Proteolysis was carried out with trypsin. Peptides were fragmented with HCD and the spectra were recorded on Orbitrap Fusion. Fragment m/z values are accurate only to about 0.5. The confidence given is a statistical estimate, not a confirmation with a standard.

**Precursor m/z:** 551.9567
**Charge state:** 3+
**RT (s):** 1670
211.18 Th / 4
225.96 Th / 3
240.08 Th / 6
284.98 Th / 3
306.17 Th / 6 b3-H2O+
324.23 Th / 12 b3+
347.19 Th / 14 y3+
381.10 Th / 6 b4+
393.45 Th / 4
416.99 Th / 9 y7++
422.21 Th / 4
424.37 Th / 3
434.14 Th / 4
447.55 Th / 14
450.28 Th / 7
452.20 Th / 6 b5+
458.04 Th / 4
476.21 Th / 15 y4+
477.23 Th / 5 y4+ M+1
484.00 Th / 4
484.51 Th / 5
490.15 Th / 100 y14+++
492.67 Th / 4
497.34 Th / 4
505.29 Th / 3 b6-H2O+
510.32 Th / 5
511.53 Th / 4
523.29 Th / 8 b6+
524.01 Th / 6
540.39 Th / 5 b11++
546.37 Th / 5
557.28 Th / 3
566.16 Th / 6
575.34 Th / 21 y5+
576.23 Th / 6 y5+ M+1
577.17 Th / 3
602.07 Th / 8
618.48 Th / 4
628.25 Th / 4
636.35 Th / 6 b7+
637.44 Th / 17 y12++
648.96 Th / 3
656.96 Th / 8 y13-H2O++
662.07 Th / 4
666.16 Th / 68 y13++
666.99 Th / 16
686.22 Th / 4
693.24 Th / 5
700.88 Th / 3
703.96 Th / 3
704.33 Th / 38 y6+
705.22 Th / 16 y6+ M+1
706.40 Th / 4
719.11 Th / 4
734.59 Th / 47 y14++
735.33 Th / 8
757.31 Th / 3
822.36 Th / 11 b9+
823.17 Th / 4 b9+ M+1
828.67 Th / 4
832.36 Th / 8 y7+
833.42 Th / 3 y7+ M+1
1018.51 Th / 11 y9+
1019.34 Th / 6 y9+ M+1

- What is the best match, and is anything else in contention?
  * SVHGAALGEKEVEATR - 0.99

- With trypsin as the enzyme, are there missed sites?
  The peptide has 1, after K10.

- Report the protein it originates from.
  Transketolase-1, chloroplastic (TKL-1, Q8RWV0), residues 338 to 353 (shared; other genes: 5).

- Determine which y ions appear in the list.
  y3, y4, y5, y6, y7, y9, y12, y13 and y14.